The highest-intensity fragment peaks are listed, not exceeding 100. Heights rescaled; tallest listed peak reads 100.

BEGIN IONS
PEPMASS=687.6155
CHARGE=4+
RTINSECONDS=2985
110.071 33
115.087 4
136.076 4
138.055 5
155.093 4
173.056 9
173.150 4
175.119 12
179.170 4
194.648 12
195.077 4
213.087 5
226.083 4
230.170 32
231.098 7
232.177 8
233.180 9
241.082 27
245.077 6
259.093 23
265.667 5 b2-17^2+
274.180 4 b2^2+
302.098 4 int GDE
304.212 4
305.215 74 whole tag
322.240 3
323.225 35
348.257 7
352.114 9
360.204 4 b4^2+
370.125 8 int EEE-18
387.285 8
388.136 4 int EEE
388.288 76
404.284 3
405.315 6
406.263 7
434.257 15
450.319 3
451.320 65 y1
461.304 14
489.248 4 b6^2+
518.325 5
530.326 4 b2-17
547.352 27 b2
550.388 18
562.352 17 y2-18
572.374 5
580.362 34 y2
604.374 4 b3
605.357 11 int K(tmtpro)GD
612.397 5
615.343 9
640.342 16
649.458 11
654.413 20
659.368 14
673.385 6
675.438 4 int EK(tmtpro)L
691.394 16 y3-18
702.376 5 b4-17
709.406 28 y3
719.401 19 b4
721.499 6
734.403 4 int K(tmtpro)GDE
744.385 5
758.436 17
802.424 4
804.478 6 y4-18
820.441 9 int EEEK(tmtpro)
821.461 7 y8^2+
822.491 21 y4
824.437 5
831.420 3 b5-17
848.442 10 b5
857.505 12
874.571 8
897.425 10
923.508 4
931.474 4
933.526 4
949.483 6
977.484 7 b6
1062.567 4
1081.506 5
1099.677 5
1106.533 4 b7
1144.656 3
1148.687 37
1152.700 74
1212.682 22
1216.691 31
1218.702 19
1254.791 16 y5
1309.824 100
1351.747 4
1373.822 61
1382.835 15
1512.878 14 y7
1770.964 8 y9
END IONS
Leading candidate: NK(tmtpro)GDEEEEEEK(tmtpro)LEEK(tmtpro)
How sure: 0.99
PTMs: a TMTpro tag on K2, a TMTpro tag on K11 and a TMTpro tag on K15 | Precursor error: -0.1 ppm | Matched intensity: 32% | Bond coverage: 12 of 14 | Protein's organism: Rattus norvegicus

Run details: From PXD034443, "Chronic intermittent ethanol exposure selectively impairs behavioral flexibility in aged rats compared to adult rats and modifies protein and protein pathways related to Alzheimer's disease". The analysed material came from Rattus norvegicus. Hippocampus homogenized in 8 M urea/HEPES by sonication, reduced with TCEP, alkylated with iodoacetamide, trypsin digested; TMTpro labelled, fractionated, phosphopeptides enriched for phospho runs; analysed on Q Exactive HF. Experimental condition: material: hippocampus; time: young adult (8 weeks old at start); tmt mix: ethanol gavage and water gavage rats; fraction: 5. Digest: trypsin. Spectra were acquired on Q Exactive HF.